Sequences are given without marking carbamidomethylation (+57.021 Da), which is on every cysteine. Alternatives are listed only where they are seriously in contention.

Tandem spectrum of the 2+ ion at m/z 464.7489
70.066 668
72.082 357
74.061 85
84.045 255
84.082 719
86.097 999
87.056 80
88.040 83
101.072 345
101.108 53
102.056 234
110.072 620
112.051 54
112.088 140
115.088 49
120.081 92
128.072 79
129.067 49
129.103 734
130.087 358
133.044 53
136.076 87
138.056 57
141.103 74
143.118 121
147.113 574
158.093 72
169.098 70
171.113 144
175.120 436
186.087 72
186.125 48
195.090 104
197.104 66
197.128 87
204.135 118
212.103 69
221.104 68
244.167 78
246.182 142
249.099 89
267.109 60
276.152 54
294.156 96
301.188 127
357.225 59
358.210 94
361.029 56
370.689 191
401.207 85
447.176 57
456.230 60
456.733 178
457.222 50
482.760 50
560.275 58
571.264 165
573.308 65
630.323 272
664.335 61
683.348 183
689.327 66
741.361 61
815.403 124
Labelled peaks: 147.11 (y1), 244.17 (y2), 301.19 (y3), 630.32 (y7), 815.40 (y9), 171.11 (b2), 129.10 (y1-H2O), 130.09 (y1-NH3), 741.36 (y8-NH3), 370.69 (y8-H2O²⁺), 143.12 (a2), 456.23 (prec-NH3²⁺), 70.07 (immonium P), 84.05 (immonium Q-NH3), 84.08 (immonium K-NH3), 86.10 (immonium L/I), 101.07 (immonium Q), 101.11 (immonium K)
Candidate: LGQGSGQGPK, probability 90%
Mods: none
Elemental formula: C38H65N13O14
Theoretical neutral mass: 927.4774 Da
Bond coverage: 6 of 9
Source protein: EF-hand calcium-binding domain-containing protein 4B (CRACR2A, Q9BSW2)
Protein positions: 15-24
Species: Homo sapiens
Stretches of unproven order: G4-Q7
Further peaks fit a co-eluting peptide: HGVYNPNK [z=2] - 195.09 (b2), 294.16 (b3), 358.21 (y3), 457.22 (b4), 571.26 (b5)

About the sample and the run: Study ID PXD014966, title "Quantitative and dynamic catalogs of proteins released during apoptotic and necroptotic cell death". The specimen is from Homo sapiens. Conditions of this sample: time: 7 h; method: label-free. The peptides come from proteins digested with trypsin. Peptides were fragmented with HCD.